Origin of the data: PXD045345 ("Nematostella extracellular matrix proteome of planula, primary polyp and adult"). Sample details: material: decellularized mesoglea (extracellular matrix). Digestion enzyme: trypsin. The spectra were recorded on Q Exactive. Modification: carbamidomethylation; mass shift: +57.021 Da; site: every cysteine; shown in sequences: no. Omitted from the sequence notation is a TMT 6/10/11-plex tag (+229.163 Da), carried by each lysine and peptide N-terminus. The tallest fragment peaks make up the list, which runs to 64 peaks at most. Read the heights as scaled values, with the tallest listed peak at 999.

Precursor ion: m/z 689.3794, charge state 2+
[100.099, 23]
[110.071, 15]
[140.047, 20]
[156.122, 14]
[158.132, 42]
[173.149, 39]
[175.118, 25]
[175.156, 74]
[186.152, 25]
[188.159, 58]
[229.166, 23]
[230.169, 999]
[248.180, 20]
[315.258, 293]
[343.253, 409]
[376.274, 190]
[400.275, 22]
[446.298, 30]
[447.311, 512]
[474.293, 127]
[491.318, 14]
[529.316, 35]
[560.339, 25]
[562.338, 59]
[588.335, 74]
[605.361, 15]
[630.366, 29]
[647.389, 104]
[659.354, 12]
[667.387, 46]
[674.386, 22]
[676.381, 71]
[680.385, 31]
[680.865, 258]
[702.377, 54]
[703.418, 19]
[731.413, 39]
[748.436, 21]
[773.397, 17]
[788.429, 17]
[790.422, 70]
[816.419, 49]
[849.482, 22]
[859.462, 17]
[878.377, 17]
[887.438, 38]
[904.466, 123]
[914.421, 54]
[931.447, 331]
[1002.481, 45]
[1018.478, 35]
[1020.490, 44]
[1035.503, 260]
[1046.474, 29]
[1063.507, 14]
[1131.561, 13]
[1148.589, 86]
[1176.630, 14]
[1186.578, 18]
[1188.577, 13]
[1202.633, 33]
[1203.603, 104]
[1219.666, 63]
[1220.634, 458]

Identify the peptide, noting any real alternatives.
IMNNNDAK
Reliability: confident

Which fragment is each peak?
intact tag (230.169); a1 (315.258); b1 (343.253); y1 (376.274); a2 (446.298); y2 (447.311); b2 (474.293); a3 (560.339); y3 (562.338); b3 (588.335); y4-NH3 (659.354); a4 (674.386); y4 (676.381); prec-NH3^2 (680.865); b4 (702.377); y5-NH3 (773.397); a5 (788.429); y5 (790.422); b5 (816.419); y6-NH3 (887.438); y6 (904.466); b6-NH3 (914.421); b6 (931.447); b7 (1002.481); y7-NH3 (1018.478); y7 (1035.503)